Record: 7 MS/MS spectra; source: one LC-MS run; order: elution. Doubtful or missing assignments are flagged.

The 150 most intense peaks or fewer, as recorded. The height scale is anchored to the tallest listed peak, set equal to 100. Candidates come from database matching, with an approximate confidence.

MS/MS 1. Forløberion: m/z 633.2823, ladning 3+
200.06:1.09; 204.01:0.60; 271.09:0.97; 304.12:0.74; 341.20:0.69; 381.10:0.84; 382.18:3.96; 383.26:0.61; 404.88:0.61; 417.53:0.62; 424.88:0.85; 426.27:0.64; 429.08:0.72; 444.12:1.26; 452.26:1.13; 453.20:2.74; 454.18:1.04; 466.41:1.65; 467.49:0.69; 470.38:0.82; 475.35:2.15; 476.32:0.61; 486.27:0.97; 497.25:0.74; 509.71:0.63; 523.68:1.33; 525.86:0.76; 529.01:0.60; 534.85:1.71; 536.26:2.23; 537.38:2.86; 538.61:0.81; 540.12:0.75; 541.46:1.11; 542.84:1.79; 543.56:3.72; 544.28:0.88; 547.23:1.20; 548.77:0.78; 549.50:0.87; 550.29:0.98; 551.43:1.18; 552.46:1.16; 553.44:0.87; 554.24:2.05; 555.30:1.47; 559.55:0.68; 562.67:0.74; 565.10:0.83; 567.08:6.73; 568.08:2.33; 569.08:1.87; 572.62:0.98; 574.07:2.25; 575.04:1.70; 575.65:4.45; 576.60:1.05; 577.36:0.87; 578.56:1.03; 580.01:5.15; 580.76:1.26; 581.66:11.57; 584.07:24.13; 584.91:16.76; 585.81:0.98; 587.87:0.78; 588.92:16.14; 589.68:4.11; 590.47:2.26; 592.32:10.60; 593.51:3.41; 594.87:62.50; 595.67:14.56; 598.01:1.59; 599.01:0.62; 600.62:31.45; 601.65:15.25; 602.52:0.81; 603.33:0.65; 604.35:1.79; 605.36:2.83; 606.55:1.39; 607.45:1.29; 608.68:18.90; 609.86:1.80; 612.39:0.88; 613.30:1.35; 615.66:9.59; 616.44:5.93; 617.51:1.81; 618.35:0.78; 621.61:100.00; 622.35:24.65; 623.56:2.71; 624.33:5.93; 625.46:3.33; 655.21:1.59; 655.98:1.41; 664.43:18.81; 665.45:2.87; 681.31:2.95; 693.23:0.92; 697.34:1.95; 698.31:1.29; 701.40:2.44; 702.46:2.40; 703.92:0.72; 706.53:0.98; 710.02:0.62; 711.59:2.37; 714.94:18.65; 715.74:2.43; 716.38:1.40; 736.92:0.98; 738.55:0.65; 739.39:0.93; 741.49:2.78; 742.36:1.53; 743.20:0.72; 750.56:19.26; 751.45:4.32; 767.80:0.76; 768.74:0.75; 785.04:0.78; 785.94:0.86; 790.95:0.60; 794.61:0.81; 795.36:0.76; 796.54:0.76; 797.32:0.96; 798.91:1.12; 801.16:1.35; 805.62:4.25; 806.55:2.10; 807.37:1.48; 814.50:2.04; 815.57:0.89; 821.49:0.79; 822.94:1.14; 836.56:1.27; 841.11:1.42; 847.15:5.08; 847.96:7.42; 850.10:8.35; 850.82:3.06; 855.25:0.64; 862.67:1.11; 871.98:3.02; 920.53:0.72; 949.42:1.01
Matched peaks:
584.07  y_6+
847.96  y_8+ +S[+79.9663]P
592.32  y_11++ +PHT
664.43  y_13++ +GS
750.56  y_15++ +AT
850.10  y_17++ +AQ
608.68  b_13-H3PO4++
714.94  b_8+ or y_14++
600.62  parent-H3PO4+++
Ranked matches:
1. QAAQATGSPHTS[+79.9663]PTHGGGR, strong, 85%
2. QAAQATGSPHT[+79.9663]SPTHGGGR, very weak, 10%
Same sequence; the site is what is uncertain.
Elemental formula: C73H117N28O30P; Matched intensity: 25%; Residues the ladder does not order: Q1-A2, A3-Q4, A5-T6, G7-S8, P9-T11, S12-P13, T14-R19

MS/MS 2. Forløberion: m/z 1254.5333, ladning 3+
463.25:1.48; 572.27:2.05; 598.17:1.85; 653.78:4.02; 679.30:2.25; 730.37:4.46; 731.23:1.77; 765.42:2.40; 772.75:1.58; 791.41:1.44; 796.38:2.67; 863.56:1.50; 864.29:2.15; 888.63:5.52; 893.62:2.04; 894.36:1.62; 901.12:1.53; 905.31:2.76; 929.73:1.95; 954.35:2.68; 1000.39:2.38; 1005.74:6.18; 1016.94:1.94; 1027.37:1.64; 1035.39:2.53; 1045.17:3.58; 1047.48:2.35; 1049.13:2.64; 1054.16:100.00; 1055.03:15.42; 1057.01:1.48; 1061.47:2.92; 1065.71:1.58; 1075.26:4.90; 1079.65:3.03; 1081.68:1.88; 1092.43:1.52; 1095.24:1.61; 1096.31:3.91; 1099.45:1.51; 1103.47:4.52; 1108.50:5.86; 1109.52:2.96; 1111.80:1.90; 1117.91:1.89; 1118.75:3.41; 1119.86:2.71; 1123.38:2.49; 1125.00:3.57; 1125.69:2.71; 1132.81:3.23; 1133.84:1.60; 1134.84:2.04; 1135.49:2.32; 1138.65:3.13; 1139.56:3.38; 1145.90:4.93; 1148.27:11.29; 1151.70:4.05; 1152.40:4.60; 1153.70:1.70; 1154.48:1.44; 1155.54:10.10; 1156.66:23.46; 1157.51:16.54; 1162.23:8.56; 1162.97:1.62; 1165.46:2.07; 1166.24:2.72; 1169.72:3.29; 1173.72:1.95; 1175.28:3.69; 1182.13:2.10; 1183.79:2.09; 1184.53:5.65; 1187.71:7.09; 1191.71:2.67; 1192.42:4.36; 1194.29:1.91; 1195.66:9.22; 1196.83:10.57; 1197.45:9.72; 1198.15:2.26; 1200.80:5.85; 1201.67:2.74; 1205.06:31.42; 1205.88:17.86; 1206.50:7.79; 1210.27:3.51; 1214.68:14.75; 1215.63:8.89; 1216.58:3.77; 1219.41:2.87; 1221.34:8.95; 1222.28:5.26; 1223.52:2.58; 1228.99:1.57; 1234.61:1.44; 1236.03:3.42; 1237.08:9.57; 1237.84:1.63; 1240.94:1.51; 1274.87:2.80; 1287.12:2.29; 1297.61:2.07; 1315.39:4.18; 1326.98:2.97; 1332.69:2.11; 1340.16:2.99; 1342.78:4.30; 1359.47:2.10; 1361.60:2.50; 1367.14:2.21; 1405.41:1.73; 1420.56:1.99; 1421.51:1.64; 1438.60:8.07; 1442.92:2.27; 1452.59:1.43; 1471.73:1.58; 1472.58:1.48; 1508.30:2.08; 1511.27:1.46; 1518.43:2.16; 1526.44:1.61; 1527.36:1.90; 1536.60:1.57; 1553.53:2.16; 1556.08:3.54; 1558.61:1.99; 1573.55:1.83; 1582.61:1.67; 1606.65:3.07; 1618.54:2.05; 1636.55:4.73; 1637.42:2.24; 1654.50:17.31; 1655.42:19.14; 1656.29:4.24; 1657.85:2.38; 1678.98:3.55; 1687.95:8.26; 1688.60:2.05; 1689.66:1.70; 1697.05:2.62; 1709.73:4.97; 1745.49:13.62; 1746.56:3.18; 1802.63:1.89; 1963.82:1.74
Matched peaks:
572.27  y_6+
730.37  y_8+ +SA
888.63  y_10+ +SA
1214.68  y_14+
1342.78  y_15+ +Q
1005.74  y_22++
1054.16  y_23++ +P
1118.75  y_24++ +E
1162.23  y_25++ +S
1687.95  y_36++
765.42  b_8+
1195.66  b_12+
1438.60  b_15+ +ATA
1654.50  b_17+ +SE
1745.49  b_38++
1196.83  y_14-H2O+
796.38  b_9-H3PO4+
1061.47  b_23-H3PO4++
1197.45  y_26++ or y_14-NH3+
731.23  y_8+ M+1
1215.63  y_14+ M+1
1655.42  b_17+ M+1
Ranked matches:
1. EGAEPGGS[+79.9663]EGDEATASEPPDAQGAQQPAASSASASAAAPR isolated at M+1, moderate, 80%

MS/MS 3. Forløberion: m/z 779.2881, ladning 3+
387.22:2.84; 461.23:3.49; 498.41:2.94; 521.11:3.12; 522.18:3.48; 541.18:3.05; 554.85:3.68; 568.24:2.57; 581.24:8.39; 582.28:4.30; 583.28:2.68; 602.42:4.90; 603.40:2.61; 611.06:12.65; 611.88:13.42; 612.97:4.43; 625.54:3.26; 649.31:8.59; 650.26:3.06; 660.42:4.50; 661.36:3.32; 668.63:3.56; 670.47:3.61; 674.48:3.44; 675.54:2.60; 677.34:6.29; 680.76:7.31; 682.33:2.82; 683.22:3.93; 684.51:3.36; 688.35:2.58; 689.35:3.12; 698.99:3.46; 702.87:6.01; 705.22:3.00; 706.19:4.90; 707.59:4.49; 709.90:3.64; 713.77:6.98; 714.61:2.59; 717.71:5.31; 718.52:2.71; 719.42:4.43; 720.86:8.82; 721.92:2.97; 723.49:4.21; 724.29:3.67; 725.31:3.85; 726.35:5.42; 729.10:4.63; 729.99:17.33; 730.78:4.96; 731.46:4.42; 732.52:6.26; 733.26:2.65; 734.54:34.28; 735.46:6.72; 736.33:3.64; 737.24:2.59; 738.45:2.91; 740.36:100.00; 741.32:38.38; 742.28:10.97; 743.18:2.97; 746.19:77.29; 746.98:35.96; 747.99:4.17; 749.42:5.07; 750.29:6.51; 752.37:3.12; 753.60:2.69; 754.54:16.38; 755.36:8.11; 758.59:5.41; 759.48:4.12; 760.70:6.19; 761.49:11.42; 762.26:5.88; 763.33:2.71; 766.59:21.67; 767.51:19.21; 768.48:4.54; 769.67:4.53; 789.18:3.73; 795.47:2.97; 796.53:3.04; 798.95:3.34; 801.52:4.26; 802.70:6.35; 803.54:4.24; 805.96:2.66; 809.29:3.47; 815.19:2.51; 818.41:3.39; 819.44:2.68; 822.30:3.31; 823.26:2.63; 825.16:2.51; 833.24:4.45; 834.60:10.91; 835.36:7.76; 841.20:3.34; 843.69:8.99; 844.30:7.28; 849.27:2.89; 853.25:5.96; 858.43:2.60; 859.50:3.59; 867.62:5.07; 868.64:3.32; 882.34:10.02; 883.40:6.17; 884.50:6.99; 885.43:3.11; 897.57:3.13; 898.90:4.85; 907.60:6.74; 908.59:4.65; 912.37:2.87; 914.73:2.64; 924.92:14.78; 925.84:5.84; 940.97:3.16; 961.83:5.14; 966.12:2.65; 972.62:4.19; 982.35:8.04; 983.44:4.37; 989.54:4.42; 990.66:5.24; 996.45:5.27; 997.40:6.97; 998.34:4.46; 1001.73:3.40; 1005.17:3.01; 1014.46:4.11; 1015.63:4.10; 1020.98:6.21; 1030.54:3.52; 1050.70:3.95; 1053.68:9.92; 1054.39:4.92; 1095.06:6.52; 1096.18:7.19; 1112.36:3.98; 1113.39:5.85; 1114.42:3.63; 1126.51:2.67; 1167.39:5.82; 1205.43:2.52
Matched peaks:
740.36  y_6+
843.69  y_14++
649.31  b_6+
982.35  b_9+ +GFE
766.59  y_13-H3PO4++
746.19  parent-H3PO4+++
650.26  b_6+ M+1
741.32  y_6+ M+1
983.44  b_9+ M+1
Ranked matches:
1. FEDEGAGFEES[+79.9663]SETGDYEEK isolated at M+1, very weak, 30%
2. FEDEGAGFEESS[+79.9663]ETGDYEEK isolated at M+1, very weak, 15%
3. FEDEGAGFEESSET[+79.9663]GDYEEK isolated at M+1, very weak, 10%
Same sequence; the site is what is uncertain.

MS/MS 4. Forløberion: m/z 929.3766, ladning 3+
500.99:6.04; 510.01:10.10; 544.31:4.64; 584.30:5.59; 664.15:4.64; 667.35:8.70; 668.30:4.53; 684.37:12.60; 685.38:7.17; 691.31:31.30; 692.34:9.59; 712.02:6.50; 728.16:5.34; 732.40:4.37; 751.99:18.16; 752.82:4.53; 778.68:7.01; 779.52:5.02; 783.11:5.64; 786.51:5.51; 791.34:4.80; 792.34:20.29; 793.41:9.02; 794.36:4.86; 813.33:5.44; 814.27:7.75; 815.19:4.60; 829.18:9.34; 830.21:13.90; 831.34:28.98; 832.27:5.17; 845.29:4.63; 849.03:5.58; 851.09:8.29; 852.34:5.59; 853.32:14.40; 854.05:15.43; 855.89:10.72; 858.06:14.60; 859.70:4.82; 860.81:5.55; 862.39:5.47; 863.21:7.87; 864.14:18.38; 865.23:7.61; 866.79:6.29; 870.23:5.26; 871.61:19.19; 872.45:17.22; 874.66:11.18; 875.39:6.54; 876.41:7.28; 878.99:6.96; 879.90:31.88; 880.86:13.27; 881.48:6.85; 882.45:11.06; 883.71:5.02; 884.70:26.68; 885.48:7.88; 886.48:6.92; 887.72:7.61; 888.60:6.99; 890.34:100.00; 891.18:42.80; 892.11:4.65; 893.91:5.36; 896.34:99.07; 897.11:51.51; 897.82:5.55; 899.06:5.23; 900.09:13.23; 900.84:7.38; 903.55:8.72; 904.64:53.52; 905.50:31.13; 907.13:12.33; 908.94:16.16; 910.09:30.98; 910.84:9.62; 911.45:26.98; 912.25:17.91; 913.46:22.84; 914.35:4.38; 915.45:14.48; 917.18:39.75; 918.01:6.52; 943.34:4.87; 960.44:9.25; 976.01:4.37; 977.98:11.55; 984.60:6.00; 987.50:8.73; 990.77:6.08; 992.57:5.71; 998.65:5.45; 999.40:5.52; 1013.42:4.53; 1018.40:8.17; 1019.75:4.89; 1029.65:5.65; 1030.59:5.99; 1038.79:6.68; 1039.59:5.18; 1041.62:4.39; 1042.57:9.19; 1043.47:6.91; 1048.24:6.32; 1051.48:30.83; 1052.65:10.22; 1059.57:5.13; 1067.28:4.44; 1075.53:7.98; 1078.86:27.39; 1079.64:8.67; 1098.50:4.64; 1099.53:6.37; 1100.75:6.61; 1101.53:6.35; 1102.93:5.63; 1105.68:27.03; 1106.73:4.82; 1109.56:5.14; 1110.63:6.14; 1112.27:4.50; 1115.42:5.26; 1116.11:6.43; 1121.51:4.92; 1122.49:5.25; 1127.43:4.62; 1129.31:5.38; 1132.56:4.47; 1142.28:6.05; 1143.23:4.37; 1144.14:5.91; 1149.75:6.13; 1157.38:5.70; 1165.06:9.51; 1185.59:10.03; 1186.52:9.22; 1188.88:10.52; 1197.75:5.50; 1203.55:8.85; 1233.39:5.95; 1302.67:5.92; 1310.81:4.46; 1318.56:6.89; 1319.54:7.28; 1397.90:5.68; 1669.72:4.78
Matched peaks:
691.31  y_7+
792.34  y_8+ +T
1018.40  y_10+ +PE
510.01  y_10++
855.89  y_16++
913.46  y_17++ +D
977.98  y_18++ +E
1051.48  y_19++ +F
1165.06  y_21++ +QV
684.37  b_6+
831.34  b_7+ +F
960.44  b_8+ +E
1075.53  b_9+ +D
1132.56  b_10+ +G
1203.55  b_11+ +A
1318.56  b_12+ +D
884.70  b_15++ +T[+79.9663]TS[+79.9663]
1042.57  y_19-H2O++
667.35  b_6-NH3+
751.99  b_14-H3PO4++
1669.72  b_15-H3PO4+
1185.59  y_11+ or b_11-H2O+
896.34  parent-H3PO4+++
668.30  b_6-NH3+ M+1
692.34  y_7+ M+1
793.41  y_8+ M+1
832.27  b_7+ M+1
Ranked matches:
1. QSQIQVFEDGADT[+79.9663]TS[+79.9663]PETPDSSASK isolated at M+1, weak, 45%
2. QSQIQVFEDGADTTS[+79.9663]PET[+79.9663]PDSSASK isolated at M+1, very weak, 20%
3. QSQIQVFEDGADTT[+79.9663]S[+79.9663]PETPDSSASK isolated at M+1, very weak, 15%
4. QSQIQVFEDGADT[+79.9663]T[+79.9663]SPETPDSSASK isolated at M+1, very weak, 10%
Same sequence; the site is what is uncertain.

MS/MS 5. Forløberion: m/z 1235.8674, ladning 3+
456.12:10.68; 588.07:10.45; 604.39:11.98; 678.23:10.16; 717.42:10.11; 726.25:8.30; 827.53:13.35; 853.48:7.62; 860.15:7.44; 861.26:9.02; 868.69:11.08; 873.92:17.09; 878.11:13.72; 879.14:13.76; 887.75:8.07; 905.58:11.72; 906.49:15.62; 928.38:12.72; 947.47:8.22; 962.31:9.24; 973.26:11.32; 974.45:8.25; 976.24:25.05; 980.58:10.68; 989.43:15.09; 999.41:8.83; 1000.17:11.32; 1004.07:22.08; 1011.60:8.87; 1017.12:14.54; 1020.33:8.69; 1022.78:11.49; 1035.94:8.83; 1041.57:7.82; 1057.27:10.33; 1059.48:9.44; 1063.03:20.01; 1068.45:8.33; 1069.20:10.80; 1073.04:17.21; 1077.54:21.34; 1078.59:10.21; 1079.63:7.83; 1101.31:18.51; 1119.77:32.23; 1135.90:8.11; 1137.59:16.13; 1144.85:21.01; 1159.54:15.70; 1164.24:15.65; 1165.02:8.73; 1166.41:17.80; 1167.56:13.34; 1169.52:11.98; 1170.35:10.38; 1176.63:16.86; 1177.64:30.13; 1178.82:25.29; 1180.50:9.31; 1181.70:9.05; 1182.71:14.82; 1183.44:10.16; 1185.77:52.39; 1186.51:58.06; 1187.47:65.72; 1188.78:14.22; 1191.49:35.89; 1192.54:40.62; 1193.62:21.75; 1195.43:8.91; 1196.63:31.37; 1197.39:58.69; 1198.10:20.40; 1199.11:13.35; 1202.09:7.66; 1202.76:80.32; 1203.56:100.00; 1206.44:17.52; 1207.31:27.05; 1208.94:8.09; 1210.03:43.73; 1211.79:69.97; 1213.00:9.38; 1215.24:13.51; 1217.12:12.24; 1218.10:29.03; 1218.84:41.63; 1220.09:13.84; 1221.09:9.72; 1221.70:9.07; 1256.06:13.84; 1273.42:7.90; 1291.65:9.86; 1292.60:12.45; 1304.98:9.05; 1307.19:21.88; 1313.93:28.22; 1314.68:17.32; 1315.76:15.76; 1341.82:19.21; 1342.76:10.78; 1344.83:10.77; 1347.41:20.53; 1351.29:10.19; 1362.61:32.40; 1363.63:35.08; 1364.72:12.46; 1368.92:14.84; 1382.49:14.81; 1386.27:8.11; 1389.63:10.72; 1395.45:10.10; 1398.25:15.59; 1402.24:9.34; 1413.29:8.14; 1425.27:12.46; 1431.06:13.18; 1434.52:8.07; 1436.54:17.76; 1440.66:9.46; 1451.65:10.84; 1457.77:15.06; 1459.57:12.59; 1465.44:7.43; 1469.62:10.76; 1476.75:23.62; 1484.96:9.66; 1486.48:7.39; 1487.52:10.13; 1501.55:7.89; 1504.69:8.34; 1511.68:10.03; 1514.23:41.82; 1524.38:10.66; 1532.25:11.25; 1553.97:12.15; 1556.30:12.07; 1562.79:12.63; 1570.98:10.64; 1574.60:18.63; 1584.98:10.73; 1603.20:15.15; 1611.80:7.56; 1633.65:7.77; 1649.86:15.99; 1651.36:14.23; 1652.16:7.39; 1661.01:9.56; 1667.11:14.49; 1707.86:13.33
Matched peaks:
604.39  y_6+
717.42  y_7+ +I
905.58  y_9+ +ST
1077.54  y_11+ +TA
1192.54  y_12+ +D
1291.65  y_13+ +V
1017.12  y_20++
1187.47  y_23++ +PED
1362.61  y_26++ +PRP
1413.29  y_27++ +T
678.23  b_6+
879.14  b_9+ +GGS
861.26  b_9-H2O+
962.31  b_10-H2O+
1351.29  b_27-H3PO4++
1501.55  b_30-H3PO4++
1202.76  parent-H3PO4+++
1078.59  y_11+ M+1
1193.62  y_12+ M+1
Ranked matches:
1. SADEC[+57.0215]DGGSTPRPPEDSLS[+79.9663]GDSDVDTASTISLLSGK isolated at M+2, weak, 50%
2. SADEC[+57.0215]DGGSTPRPPEDS[+79.9663]LSGDSDVDTASTISLLSGK isolated at M+2, very weak, 30%
3. SADEC[+57.0215]DGGSTPRPPEDSLSGDS[+79.9663]DVDTASTISLLSGK isolated at M+2, very weak, 15%
Same sequence; the site is what is uncertain.

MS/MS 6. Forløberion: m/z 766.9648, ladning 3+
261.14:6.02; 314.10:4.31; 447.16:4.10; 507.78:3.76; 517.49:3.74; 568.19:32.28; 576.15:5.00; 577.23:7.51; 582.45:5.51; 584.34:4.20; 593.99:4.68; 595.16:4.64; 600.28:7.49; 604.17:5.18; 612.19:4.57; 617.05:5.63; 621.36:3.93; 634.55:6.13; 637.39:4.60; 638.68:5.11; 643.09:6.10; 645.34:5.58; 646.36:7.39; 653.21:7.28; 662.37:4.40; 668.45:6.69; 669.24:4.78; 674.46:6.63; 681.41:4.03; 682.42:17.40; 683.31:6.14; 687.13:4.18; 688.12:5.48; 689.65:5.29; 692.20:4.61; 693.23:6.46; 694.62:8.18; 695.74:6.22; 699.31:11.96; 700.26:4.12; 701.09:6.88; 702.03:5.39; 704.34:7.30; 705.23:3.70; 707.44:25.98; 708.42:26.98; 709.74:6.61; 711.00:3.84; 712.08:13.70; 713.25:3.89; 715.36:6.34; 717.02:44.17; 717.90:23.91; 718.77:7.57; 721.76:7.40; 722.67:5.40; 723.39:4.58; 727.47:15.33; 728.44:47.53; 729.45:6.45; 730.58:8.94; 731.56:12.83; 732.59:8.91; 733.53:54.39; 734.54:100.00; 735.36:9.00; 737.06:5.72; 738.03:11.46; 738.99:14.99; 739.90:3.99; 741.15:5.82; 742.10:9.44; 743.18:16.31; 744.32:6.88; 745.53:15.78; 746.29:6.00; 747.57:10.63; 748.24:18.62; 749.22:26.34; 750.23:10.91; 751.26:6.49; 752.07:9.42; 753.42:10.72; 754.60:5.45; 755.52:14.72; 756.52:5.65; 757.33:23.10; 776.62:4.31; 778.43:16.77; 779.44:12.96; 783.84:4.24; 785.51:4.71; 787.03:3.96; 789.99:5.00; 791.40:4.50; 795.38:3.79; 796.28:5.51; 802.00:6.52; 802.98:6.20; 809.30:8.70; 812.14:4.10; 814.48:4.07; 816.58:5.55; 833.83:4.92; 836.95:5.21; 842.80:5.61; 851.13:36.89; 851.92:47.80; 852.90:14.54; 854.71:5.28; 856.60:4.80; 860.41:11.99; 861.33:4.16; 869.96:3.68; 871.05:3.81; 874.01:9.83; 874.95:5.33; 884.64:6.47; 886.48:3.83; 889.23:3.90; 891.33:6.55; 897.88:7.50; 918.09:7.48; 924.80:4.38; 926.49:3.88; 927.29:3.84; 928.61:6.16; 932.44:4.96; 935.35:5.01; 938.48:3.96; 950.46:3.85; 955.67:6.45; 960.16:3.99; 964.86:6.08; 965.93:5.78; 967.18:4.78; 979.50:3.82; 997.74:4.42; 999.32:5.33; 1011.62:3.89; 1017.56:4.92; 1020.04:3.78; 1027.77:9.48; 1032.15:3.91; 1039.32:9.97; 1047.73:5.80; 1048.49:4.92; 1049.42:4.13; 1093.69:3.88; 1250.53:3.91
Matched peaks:
261.14  y_3+ +GGK
447.16  y_4+ +W
707.44  y_6+ +ME
778.43  y_7+ +A
568.19  y_10++ +EDL
809.30  y_14++
717.02  y_13-H2O++
860.41  y_16-H3PO4++
712.08  b_13-H3PO4++
747.57  b_14-H3PO4++
1027.77  b_19-H3PO4++
733.53  parent-H3PO4+++
Ranked matches:
1. S[+79.9663]PESLSS[+79.9663]PAM[+15.9949]EDLAMEWGGK isolated at M+1, weak, 60%
2. S[+79.9663]PESLS[+79.9663]SPAM[+15.9949]EDLAMEWGGK isolated at M+1, very weak, 15%
3. SPES[+79.9663]LSS[+79.9663]PAM[+15.9949]EDLAMEWGGK isolated at M+1, very weak, 10%
Same sequence; the site is what is uncertain.

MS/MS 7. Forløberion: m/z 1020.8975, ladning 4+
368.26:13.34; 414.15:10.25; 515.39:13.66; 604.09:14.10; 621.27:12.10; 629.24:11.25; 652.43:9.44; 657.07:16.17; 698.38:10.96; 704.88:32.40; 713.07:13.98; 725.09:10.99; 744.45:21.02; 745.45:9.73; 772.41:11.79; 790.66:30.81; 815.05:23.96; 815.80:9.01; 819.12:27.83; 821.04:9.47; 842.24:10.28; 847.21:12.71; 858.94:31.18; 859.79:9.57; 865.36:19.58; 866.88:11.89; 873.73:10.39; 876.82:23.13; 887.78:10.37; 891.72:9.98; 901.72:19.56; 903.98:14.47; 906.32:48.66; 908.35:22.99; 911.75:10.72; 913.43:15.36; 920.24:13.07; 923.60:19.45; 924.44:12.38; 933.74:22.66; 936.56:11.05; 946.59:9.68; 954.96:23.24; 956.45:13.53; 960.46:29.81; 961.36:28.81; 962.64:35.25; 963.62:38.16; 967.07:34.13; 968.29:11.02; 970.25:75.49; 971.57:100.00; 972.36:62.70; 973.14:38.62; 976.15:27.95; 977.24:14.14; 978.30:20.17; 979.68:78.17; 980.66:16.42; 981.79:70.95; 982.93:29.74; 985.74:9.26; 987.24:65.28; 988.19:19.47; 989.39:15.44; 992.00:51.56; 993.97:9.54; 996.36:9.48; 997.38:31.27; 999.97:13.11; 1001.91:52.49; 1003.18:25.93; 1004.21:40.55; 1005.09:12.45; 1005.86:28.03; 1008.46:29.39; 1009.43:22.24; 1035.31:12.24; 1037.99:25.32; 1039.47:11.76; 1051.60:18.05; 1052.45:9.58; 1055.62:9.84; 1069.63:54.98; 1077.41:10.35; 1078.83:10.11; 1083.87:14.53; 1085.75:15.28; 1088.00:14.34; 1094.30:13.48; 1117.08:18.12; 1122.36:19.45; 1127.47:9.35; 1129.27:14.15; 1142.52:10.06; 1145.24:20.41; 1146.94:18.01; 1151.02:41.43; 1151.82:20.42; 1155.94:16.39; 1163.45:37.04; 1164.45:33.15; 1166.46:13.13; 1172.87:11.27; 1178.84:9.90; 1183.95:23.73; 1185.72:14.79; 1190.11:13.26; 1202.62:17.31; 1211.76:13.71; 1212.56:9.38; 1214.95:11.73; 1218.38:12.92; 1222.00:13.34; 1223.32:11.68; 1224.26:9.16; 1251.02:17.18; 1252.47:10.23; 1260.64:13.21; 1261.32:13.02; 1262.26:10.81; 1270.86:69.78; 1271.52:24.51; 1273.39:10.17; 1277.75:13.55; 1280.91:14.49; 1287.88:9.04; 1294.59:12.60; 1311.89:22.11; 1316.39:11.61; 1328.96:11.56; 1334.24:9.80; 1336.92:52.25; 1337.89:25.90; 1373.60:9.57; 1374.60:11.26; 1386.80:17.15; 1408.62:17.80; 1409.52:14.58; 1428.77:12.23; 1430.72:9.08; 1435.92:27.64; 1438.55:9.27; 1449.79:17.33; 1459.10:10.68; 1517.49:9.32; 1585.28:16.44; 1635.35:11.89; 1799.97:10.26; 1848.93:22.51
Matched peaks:
621.27  y_5+
865.36  y_7+ +DE
1051.60  y_9+ +GE
1166.46  y_10+ +D
1223.32  y_11+ +G
790.66  y_15++
629.24  b_6+
744.45  b_7+ +D
1035.31  b_10+ +SFG
1163.45  b_12+ +GA
1260.64  b_13+ +P
1373.60  b_14+ +L
1129.27  b_22++
1222.00  b_24++ +AD
1428.77  b_29++
987.24  b_20-H3PO4++
745.45  b_7+ M+1
1052.45  y_9+ M+1
1224.26  y_11+ M+1
Ranked matches:
1. DAEEALDSFGGAPLDNS[+79.9663]ADDADADGPGDSGDGEDELEMTK isolated at M+2, moderate, 70%
2. DAEEALDSFGGAPLDN[+0.9840]S[+79.9663]ADDADADGPGDSGDGEDELEMTK isolated at M+1, very weak, 15%
A deamidated peptide is hard to tell from a heavier isotope of the unmodified one.

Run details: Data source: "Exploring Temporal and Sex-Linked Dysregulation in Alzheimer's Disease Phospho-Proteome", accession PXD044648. The biological material was derived from Mus musculus. Global hippocampal phosphoproteome profiling of the 5XFAD familial Alzheimer's disease mouse model versus wild-type mice across three ages (three, six and nine months) with equal numbers of males and females. These runs belong to the nine-month time point. Conditions of this sample: material: hippocampus; time: 9 months of age; extract: TiO2-enriched phosphopeptides. Proteins were digested with trypsin. Fragmentation by CID; spectra measured on LTQ Orbitrap Elite. Expect fragment mass errors of up to 0.5 m/z.